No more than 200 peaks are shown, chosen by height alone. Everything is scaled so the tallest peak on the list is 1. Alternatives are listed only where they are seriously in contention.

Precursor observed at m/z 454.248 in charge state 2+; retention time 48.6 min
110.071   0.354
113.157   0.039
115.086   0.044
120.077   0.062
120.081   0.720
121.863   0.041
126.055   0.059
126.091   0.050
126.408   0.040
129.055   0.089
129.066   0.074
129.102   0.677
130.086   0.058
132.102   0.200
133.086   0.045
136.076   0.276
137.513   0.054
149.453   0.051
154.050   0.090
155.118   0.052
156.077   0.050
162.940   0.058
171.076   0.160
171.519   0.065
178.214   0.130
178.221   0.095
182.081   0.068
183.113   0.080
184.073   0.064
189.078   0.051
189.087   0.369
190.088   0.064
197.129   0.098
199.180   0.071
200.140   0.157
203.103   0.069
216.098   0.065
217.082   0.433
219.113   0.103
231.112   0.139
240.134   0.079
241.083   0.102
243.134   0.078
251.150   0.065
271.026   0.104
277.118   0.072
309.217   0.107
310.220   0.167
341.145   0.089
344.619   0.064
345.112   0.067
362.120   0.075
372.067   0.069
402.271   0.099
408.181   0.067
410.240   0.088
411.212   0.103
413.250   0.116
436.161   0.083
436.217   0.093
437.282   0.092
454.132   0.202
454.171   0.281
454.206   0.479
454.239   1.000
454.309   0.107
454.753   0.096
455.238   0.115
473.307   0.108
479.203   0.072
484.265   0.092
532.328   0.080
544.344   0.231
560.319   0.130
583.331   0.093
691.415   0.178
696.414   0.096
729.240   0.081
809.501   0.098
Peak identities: y1 +L = 132.102; y4 +KAA = 402.271; y5 +A = 473.307; y6 +A = 544.344; y7 +F = 691.415; b2 +SE = 217.082; a2 = 189.087; imm(F) = 120.081; a2 iso1 = 190.088
Matches: {"SEFAAKAAL": 0.99}
Formula: C41H66N10O13
Backbone bonds with an ion: 5 of 8
Protein match: 3-ketoacyl-CoA thiolase, mitochondrial (ACAA2, P42765)
Protein's organism: Homo sapiens
Precursor neutral mass: 906.481 Da
Residues the ladder does not order: S1-E2, K6-A8

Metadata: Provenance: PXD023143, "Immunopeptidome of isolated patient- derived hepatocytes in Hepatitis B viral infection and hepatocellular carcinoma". The sample comes from Homo sapiens. Recorded for this sample: extract: HLA-I bound peptides (immunoprecipitation). Protease: none. Setup: Orbitrap Fusion Lumos, HCD.